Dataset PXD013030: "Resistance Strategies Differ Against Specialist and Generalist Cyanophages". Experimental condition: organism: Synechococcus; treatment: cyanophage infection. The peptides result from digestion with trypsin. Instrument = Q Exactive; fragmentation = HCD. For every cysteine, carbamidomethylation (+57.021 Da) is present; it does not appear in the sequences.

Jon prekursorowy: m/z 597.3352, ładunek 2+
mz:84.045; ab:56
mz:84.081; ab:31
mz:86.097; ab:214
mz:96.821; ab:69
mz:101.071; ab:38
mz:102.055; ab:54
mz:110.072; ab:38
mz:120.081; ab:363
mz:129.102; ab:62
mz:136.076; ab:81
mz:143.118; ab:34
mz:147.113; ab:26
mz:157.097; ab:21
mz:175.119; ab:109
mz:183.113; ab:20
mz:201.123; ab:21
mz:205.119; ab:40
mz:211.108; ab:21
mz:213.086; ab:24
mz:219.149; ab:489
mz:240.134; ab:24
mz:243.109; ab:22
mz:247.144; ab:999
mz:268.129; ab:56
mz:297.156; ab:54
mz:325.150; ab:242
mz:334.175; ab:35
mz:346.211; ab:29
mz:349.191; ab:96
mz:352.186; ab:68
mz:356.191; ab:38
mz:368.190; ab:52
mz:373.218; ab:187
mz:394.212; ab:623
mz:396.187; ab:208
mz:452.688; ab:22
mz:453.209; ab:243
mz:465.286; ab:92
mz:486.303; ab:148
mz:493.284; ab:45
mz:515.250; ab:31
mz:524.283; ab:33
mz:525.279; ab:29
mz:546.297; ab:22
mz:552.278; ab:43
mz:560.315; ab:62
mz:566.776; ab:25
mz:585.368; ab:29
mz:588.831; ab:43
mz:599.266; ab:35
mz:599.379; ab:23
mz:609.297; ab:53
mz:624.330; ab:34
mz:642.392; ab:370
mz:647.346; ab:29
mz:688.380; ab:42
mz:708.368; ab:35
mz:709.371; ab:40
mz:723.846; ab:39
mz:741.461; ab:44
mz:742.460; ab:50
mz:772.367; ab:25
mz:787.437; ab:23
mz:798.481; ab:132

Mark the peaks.
| m/z | ion |
|---|---|
| 642.39 | y6 |
| 453.21 | b6 |
| 325.15 | b4 |
| 86.10 | immonium L/I |
| 396.19 | b5 |
| 373.22 | y3 |
| 486.30 | y4 |
| 798.48 | y8 |
| 175.12 | y1 |
| 84.05 | a1 |
| 268.13 | b3 |
| 297.16 | a4 |
| 609.30 | b8 |
| 368.19 | a5 |
| 741.46 | y7 |
| 552.28 | b7 |
| 101.07 | immonium Q |
| 356.19 | y3-NH3 |
| 708.37 | b9 |
| 524.28 | a7 |
| 585.37 | y5 |
| 240.13 | a3 |
| 243.11 | int(GGAG) |
| 211.11 | b2 |
| 183.11 | a2 |

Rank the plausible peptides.
(pyro)-QVGGAGVGVLPTR (99%)

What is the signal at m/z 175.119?
mz=175.119; ion=y1; description=the last residue (R), charge 1+

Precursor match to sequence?
The calculated m/z comes out at 597.3355, for an error of -0.5 ppm.

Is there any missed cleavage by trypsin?
Missed cleavages: none.